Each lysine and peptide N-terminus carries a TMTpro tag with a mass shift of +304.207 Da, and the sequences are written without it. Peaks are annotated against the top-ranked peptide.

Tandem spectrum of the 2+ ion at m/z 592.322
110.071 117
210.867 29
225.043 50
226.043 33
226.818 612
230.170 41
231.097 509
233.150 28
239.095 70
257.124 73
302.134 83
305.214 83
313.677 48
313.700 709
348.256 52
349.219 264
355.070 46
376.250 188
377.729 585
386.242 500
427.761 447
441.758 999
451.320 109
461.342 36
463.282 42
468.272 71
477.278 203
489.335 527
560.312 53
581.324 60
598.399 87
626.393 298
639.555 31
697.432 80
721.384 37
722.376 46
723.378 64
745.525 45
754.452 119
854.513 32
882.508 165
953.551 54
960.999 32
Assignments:
y_2+ 231.097
y_3+ 302.134
b_1+ 376.250
b_2+ 489.335
b_3+ 626.393
b_4+ 697.432
b_4++ 349.219
b_5+ 754.452
b_5++ 377.729
b_6+ 882.508
b_6++ 441.758
b_7+ 953.551
b_7++ 477.278
b_7-H2O++ 468.272
a_1+ 348.256
a_2+ 461.342
a_3+ 598.399
a_6+ 854.513
int. AGQ 257.124
immonium H 110.071
cleaved tag 305.214
Sequences that fit:
  AIHAGQAPD, probability 99%
Elemental formula: C45[13C]7H83N13[15N]2O16
Calculated mass: 1182.6318 Da
Share of listed intensity explained: 60%
Organism: Bdellovibrio bacteriovorus
Measured neutral mass: 1182.629 Da
Cleavage: one end was not made by the enzyme
Order taken from the database: P8-D9

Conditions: The protease here was trypsin. Spectra from Orbitrap Fusion Lumos.